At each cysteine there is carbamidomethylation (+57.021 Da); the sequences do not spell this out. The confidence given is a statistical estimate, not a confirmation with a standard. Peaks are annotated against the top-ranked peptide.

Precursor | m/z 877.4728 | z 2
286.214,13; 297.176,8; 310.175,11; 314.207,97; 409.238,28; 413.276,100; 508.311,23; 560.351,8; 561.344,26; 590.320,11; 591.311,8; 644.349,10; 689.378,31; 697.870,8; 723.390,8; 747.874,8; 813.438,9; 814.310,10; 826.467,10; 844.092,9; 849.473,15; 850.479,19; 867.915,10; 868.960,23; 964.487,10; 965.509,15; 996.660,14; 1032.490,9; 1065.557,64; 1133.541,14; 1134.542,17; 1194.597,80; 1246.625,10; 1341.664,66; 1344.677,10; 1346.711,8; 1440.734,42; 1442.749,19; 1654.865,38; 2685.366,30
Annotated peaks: 310.175 = y2, 409.238 = y3, 508.311 = y4, 849.473 = y7, 1065.557 = y9, 1194.597 = y10, 1341.664 = y11, 1440.734 = y12, 1654.865 = y13, 314.207 = b2, 413.276 = b3, 689.378 = b5, 1133.541 = b9, 1246.625 = b10, 297.176 = b2-NH3, 286.214 = a2, 868.960 = prec-NH3²⁺, 590.320 = internal-K(hib)VFE, 1134.542 = b9 isotope
Best match: VK(hib)VFETDNNIVVYK 90%
Calculated monoisotopic mass: 1752.9298 Da
Share of listed intensity explained: 73%
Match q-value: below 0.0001
Protein match: 6-pyruvoyl tetrahydrobiopterin synthase (Pts, Q9R1Z7)
Organism: Mus musculus
Observed mass: 1752.931 Da

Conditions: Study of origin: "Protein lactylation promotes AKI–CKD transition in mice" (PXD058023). In terms of species, the sample is from Mus musculus. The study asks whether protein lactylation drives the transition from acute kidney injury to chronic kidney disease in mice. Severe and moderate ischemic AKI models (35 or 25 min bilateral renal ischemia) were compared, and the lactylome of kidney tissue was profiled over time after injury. Cleaved with trypsin. Instrument of acquisition: timsTOF Pro. Fragment peaks have been charge-reduced to 1+ wherever their charge could be determined.